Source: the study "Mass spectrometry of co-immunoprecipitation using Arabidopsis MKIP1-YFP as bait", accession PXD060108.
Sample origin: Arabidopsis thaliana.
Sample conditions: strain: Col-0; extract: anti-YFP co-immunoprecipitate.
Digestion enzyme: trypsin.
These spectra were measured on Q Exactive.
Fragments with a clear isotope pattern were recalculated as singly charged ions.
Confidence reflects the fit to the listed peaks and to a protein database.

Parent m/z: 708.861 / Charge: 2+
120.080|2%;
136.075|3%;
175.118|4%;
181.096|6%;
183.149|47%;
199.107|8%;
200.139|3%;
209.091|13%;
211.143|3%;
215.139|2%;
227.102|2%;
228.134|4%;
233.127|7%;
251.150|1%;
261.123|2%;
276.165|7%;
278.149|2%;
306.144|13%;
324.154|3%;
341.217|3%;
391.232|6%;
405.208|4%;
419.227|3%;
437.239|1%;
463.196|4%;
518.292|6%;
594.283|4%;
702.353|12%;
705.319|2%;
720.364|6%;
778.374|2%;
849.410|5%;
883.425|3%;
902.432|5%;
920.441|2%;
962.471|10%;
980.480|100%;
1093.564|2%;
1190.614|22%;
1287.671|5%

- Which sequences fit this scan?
  EPPIPYW[Oxidation]LETR
Match probability: 90%
Other possibilities: -

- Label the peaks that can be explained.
  - y1, 175.118
- y2, 276.165
- y3, 405.208
- y4, 518.292
- y5, 720.364
- y6, 883.425
- y7, 980.480
- y8, 1093.564
- y9, 1190.614
- y10, 1287.671
- b2, 227.102
- b3, 324.154
- b4, 437.239
- y5-H2O, 702.353
- y7-H2O, 962.471
- b2-H2O, 209.091
- b3-H2O, 306.144
- b4-H2O, 419.227
- a2, 199.107
- int. PI-CO, 183.149
- int. PI, 211.143
- int. PY-CO, 233.127
- int. PY, 261.123
- int. PYW[Oxidation], 463.196
- int. PYW[Oxidation]LE, 705.319
- immonium Y, 136.075

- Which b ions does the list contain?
  b2, b3 and b4.

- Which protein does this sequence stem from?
  1,4-alpha-glucan-branching enzyme 3, chloroplastic/amyloplastic (SBE3, D2WL32), residues 312 to 322 (shared; other genes: 3).

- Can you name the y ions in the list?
  y1, y2, y3, y4, y5, y6, y7, y8, y9 and y10.